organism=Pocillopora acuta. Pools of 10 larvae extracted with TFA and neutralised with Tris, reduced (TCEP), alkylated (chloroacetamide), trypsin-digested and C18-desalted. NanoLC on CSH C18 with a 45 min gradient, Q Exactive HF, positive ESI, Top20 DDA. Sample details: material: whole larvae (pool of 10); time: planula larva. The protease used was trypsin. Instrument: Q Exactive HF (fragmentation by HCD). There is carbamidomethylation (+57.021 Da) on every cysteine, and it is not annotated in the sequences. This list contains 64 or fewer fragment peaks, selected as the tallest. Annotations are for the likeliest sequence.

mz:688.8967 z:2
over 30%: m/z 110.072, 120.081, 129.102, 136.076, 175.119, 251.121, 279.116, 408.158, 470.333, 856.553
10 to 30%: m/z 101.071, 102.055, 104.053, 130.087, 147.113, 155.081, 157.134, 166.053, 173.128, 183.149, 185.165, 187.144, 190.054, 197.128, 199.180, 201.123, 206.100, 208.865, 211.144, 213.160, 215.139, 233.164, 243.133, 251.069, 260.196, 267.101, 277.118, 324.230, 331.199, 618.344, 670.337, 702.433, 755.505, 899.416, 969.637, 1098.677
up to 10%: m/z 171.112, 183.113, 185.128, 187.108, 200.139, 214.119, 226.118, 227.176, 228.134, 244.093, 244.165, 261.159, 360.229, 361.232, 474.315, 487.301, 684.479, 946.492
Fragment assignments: imm E (102.06), imm M (104.05), imm F (120.08), y1-H2O (129.10), y1-NH3 (130.09), y1 (147.11), a2 (251.12), y2 (260.20), b2 (279.12), internal-IPI (324.23), b3 (408.16), y4 (470.33), y7 (755.51), y8 (856.55), y9 (969.64), y10 (1098.68)
Rank 1: MFELTATIPIIK [99%]
Calculated monoisotopic mass: 1375.7785 Da; Precursor error: +0.2 ppm; Explained intensity: 46%; Backbone bonds with an ion: 7 of 11; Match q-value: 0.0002